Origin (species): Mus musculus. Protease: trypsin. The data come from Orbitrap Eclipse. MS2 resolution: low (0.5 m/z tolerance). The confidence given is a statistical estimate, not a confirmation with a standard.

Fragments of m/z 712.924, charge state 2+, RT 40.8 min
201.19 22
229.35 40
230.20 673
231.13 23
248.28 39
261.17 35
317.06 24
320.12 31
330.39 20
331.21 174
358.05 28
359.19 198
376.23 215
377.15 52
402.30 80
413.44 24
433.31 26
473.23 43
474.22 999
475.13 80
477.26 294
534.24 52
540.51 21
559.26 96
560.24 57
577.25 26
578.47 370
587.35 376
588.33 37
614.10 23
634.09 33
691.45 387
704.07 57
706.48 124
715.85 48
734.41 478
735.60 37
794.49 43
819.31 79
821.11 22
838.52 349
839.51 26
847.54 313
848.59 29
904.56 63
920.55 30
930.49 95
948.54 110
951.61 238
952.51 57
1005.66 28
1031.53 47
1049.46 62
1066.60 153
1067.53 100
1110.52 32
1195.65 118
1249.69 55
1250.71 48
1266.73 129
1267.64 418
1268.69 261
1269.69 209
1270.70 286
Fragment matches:
  331.21 a1
  359.19 b1
  376.23 y1
  377.15 y1+i
  474.22 b2
  475.13 b2+i
  477.26 y2
  559.26 a3
  578.47 y3
  587.35 b3
  588.33 b3+i
  691.45 y4
  704.07 precursor-18^2
  706.48 a4
  734.41 b4
  735.60 b4+i
  838.52 y5
  839.51 y5+i
  847.54 b5
  848.59 b5+i
  920.55 a6
  930.49 b6-18
  948.54 b6
  951.61 y6
  952.51 y6+i
  1031.53 b7-18
  1066.60 y7
  1067.53 y7+i
Sequence: (tmt)-EDLFITTK(tmt) - weak; alternatively (tmt)-EDIFLTTK(tmt) - weak
Mass alone cannot separate the I and L versions.